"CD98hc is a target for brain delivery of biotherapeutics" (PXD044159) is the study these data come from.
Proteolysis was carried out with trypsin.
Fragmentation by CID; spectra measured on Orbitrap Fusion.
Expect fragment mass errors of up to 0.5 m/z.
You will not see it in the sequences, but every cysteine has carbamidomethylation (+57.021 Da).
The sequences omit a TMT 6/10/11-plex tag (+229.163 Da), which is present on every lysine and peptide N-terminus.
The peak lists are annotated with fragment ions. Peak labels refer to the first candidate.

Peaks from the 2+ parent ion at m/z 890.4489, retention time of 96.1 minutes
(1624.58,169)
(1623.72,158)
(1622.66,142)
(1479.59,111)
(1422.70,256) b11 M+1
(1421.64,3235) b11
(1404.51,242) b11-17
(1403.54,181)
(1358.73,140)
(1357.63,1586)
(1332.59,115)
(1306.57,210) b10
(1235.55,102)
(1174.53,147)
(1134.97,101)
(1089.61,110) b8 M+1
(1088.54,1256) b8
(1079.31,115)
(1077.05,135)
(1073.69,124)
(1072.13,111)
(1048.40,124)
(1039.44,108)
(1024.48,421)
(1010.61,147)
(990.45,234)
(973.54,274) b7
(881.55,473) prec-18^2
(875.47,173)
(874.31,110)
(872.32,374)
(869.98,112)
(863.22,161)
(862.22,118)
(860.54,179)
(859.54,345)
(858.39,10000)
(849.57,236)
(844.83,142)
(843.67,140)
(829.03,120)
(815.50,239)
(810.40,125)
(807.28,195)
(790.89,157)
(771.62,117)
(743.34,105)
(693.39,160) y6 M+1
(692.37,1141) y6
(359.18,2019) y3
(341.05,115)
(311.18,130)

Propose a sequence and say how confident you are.
  AM[Oxidation]GNLQIDFADPSR 99%

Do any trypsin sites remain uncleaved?
None present.

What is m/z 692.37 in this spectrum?
The annotation at m/z 692.37 is y6, which stands for the last 6 residues (FADPSR), charge 1+.